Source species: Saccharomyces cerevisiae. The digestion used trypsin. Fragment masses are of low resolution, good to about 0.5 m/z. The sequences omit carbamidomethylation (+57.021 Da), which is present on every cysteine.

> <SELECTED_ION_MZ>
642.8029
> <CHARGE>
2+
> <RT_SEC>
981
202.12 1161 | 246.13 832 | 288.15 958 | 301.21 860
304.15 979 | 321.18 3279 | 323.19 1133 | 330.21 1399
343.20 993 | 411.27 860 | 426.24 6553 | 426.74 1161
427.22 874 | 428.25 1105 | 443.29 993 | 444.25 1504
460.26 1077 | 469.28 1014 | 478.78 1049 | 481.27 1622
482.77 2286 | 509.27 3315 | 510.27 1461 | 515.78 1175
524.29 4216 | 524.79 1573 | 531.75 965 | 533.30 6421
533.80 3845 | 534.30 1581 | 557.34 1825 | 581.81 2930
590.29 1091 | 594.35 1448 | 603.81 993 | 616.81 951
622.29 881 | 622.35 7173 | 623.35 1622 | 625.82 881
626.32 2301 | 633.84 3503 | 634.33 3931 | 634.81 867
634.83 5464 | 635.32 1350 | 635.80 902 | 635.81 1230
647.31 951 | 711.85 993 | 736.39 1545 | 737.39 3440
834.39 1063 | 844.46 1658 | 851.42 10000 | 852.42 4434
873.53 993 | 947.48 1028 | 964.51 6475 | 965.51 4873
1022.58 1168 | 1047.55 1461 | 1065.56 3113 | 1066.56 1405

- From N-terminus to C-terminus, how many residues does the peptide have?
  It contains 11 residues.

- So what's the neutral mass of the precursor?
  By the relation M = (m/z − 1.00728) × 2, M is 1283.591 Da.

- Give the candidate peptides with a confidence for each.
  1) HGQWLNDLTNS | 99%

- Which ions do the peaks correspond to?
  y2-H2O (202.12) | y3-NH3 (304.15) | y3 (321.18) | b3 (323.19) | b7^2 (426.24) | a4 (481.27) | b4 (509.27) | b4 M+1 (510.27) | b9^2 (533.30) | a5 (594.35) | b5 (622.35) | b5 M+1 (623.35) | p-H2O^2 (633.84) | b6 (736.39) | b7-NH3 (834.39) | b7 (851.42) | b7 M+1 (852.42) | b8-NH3 (947.48) | b8 (964.51) | b8 M+1 (965.51) | b9-H2O (1047.55) | b9 (1065.56) | b9 M+1 (1066.56)

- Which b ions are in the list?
  b3, b4, b5, b6, b7, b8 and b9.

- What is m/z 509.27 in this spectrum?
  Ion b4 is the peak at m/z 509.27: the first 4 residues (HGQW), charge 1+.